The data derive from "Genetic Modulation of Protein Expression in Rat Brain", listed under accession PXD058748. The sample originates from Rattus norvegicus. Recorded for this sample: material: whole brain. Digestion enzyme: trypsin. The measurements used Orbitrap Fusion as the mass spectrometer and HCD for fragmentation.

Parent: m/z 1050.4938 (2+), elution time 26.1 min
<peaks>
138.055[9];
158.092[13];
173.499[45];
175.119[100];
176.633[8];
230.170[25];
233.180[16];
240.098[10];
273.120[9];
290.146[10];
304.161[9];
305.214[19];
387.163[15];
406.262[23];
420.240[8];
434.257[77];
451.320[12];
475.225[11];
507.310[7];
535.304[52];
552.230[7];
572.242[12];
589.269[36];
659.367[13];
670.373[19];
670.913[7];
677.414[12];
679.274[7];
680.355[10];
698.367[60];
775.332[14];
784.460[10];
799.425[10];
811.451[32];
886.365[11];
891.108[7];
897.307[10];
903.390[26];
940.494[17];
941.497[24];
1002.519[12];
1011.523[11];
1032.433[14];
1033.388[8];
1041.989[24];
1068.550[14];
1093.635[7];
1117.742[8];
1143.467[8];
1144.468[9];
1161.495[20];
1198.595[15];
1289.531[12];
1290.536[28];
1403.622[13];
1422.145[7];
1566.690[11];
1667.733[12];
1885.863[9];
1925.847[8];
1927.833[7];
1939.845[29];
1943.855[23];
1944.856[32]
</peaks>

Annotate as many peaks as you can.
175.119 -> y1 +R | 290.146 -> y2 +D | 475.225 -> y4 +AN | 589.269 -> y5 +N | 775.332 -> y7 +GE | 903.390 -> y8 +Q | 1032.433 -> y9 +E | 1289.531 -> y11 +EQ | 434.257 -> b1 +[TMTpro]-E | 535.304 -> b2 +T | 698.367 -> b3 +Y | 811.451 -> b4 +I | 940.494 -> b5 +E | 1068.550 -> b6 +Q | 158.092 -> y1-NH3 | 273.120 -> y2-NH3 | 387.163 -> y3-NH3 | 572.242 -> y5-NH3 | 886.365 -> y8-NH3 | 1143.467 -> y10-NH3 | 680.355 -> b3-H2O | 406.262 -> a1 | 507.310 -> a2 | 670.373 -> a3 | 1041.989 -> precursor-NH3 2+ | 305.214 -> cleaved tag | 1144.468 -> y10-NH3 isotope

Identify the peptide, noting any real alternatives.
[TMTpro]-ETYIEQEQGENANDR
Probability: 0.99
Close rivals: none in contention